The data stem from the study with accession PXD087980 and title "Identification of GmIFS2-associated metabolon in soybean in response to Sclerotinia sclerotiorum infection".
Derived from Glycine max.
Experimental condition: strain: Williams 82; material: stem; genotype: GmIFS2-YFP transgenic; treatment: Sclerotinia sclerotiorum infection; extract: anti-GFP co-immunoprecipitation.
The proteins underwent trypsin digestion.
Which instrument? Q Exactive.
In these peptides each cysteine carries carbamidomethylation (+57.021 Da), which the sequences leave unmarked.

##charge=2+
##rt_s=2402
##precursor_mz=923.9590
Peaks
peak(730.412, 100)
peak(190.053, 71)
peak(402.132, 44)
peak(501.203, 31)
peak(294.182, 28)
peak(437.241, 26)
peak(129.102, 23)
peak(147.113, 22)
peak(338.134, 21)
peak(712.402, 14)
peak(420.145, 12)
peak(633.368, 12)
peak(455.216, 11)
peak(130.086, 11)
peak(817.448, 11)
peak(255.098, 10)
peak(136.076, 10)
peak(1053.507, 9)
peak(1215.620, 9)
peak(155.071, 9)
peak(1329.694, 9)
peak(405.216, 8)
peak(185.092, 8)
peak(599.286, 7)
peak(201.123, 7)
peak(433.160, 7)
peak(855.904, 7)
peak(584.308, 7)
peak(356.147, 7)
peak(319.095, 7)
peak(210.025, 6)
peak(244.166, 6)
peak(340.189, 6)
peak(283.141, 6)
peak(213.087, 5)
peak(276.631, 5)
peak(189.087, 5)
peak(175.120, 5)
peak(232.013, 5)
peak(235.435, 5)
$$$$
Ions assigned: 147.113 (y1 +K); 294.182 (y2 +F); 633.368 (y5 +PLE); 730.412 (y6 +P); 817.448 (y7 +S); 1215.620 (y10 +FNH); 190.053 (b1 +(ac)-M(ox)); 319.095 (b2 +E); 420.145 (b3 +T); 129.102 (y1-H2O); 130.086 (y1-NH3); 405.216 (y3-H2O); 712.402 (y6-H2O); 255.098 (b2-CH4SO); 356.147 (b3-CH4SO); 402.132 (b3-H2O); 455.216 (b4-CH4SO); 501.203 (b4-H2O); 1053.507 (b9-CH4SO); 185.092 (internal-SP); 201.123 (internal-TV); 340.189 (internal-PLE); 437.241 (internal-PPLE); 584.308 (internal-PPLEF)
Candidates:
  (ac)-M(ox)ETVLFNHSPPLEFK, high
Modifications: acetylation on the N-terminus and oxidation on M1; Elemental formula: C85H127N19O25S; Theoretical neutral mass: 1845.8971 Da; Error: +3.4 ppm; Matched intensity: 81%; Cleavages seen: 9 of 14; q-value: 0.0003; Protein match: Inositol methyltransferase (LOC100812768, G9I8U0); Position in protein: 1-15; Organism: Glycine max